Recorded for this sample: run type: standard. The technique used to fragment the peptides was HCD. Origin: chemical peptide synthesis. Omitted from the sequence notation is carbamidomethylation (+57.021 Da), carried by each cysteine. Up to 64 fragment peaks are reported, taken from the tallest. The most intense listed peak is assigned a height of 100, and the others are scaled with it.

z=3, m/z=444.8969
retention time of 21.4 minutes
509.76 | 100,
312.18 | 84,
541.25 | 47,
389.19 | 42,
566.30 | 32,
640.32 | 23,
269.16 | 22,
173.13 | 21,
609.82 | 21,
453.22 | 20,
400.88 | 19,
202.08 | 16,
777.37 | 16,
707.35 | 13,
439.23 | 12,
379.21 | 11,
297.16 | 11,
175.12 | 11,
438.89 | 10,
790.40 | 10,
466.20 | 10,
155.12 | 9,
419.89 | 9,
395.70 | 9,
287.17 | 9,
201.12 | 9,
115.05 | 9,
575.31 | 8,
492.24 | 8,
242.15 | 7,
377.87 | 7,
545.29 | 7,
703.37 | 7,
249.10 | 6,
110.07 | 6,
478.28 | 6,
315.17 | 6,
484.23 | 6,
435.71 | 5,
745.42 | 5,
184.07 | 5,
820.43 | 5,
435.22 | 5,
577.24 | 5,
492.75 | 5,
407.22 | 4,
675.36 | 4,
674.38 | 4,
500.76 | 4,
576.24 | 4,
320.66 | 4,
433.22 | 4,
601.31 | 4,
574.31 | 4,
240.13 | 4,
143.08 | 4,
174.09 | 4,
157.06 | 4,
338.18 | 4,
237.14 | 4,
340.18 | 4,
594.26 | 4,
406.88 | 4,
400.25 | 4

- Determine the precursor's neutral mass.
  Neutral mass: 1331.669 Da; formula: (m/z − 1.00728) × 3.

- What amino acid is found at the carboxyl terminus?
  Arginine, i.e. R.

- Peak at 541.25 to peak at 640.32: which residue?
  The interval measures 99.07 and matches valine (V), residue mass 99.07.

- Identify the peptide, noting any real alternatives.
  GGSLLQHVGGDHR - 99%

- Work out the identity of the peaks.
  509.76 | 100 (y9^2),
312.18 | 84 (y2),
541.25 | 47 (y5),
389.19 | 42 (y7^2),
566.30 | 32 (y10^2),
640.32 | 23 (y6),
269.16 | 22 (none),
173.13 | 21 (internal SL-CO),
609.82 | 21 (y11^2),
453.22 | 20 (y8^2),
400.88 | 19 (none),
202.08 | 16 (b3),
777.37 | 16 (y7),
707.35 | 13 (none),
439.23 | 12 (prec-H2O^3+i),
379.21 | 11 (internal LQH),
297.16 | 11 (b4-H2O),
175.12 | 11 (y1),
438.89 | 10 (prec-H2O^3),
790.40 | 10 (none),
466.20 | 10 (none),
155.12 | 9 (none),
419.89 | 9 (none),
395.70 | 9 (none),
287.17 | 9 (a4),
201.12 | 9 (internal SL),
115.05 | 9 (b2),
575.31 | 8 (none),
492.24 | 8 (none),
242.15 | 7 (internal LQ),
377.87 | 7 (y10^3),
545.29 | 7 (none),
703.37 | 7 (none),
249.10 | 6 (none),
110.07 | 6 (imm. H),
478.28 | 6 (internal LQHV),
315.17 | 6 (b4),
484.23 | 6 (y4),
435.71 | 5 (none),
745.42 | 5 (none),
184.07 | 5 (b3-H2O),
820.43 | 5 (none),
435.22 | 5 (none),
577.24 | 5 (none),
492.75 | 5 (none),
407.22 | 4 (y11^3+i),
675.36 | 4 (b7-H2O),
674.38 | 4 (none),
500.76 | 4 (y9-H2O^2),
576.24 | 4 (none),
320.66 | 4 (y6^2),
433.22 | 4 (none),
601.31 | 4 (none),
574.31 | 4 (none),
240.13 | 4 (none),
143.08 | 4 (none),
174.09 | 4 (a3),
157.06 | 4 (none),
338.18 | 4 (b7-H2O^2),
237.14 | 4 (internal HV),
340.18 | 4 (none),
594.26 | 4 (none),
406.88 | 4 (y11^3),
400.25 | 4 (none)